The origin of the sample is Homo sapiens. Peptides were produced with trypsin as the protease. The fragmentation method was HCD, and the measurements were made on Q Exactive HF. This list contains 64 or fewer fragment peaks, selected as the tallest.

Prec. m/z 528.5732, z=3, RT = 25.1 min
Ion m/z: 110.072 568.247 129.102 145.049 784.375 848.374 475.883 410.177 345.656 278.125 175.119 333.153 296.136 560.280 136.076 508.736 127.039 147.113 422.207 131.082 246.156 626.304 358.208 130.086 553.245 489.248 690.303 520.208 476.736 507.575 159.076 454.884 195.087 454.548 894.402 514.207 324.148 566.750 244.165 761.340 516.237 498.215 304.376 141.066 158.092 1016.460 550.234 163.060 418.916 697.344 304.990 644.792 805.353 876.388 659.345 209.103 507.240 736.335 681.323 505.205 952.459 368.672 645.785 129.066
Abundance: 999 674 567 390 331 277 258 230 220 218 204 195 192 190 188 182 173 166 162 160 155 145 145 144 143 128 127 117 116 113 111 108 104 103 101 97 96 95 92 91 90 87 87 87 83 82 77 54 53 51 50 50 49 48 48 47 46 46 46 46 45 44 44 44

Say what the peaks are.
y1 +K 147.113 | y4 +AGM[Oxidation] 422.207 | y5 +M 553.245 | y6 +H 690.303 | y6++ 345.656 | y7 +A 761.340 | y8 +S 848.374 | y10 +PA 1016.460 | y10++ 508.736 | y13++ +GTN 644.792 | y14+++ +H 475.883 | b2 +SA 159.076 | b3 +H 296.136 | b6 +GTN 568.247 | b7++ +P 333.153 | b8 +A 736.335 | b8++ 368.672 | b10 +SA 894.402 | b11++ +H 516.237 | b14++ +MAG 645.785 | y1-H2O 129.102 | y1-NH3 130.086 | y4-CH4SO 358.208 | y5-CH4SO 489.248 | y6-CH4SO 626.304 | y7-CH4SO 697.344 | y8-CH4SO 784.375 | y10-CH4SO++ 476.736 | b2-H2O 141.066 | b3-H2O 278.125 | b6-H2O 550.234 | b7-H2O++ 324.148 | b9-H2O 805.353 | b10-H2O 876.388 | a2 131.082 | prec-CH4SO+++ 507.240 | int. AG 129.066 | int. HG 195.087 | int. AH 209.103 | int. HGTN 410.177 | Imm-H 110.072

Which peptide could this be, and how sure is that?
SAHGTNPASAHMAGM[Oxidation]K 0.98